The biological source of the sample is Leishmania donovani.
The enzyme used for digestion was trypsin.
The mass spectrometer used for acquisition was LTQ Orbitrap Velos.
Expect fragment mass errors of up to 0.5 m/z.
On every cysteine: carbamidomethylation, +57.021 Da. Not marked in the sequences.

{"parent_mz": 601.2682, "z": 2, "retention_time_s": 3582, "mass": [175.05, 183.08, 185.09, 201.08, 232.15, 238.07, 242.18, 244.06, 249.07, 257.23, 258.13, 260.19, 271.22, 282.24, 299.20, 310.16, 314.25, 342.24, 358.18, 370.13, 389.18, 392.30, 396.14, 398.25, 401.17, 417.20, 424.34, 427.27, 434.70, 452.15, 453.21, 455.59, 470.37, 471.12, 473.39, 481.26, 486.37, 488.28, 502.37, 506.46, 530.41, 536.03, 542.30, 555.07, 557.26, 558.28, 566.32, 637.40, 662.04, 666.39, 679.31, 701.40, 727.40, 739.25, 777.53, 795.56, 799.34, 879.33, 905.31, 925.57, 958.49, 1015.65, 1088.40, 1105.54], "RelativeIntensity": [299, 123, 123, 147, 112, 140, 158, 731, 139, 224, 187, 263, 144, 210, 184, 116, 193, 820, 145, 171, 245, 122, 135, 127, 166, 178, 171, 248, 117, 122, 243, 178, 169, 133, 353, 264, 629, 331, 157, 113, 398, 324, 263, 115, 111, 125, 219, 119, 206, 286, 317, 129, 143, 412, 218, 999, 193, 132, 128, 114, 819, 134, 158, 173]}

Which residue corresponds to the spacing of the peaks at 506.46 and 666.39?
The two peaks differ by 159.93; this matches cysteine (C) with carbamidomethylation, residue mass 160.03.

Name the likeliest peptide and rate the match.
{"DQYECPVYK": "98%"}

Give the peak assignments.
- y6, 795.56
- y7, 958.49
- b2, 244.06
- b4, 536.03
- y5, 666.39
- b3-H2O, 389.18
- y6(2+), 398.25
- y3-NH3, 392.30
- y2, 310.16
- y4, 506.46

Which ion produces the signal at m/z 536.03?
m/z 536.03 is due to b4, that is, the first 4 residues (DQYE), charge 1+.

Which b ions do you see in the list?
b2 and b4.

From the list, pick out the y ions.
y2, y4, y5, y6 and y7.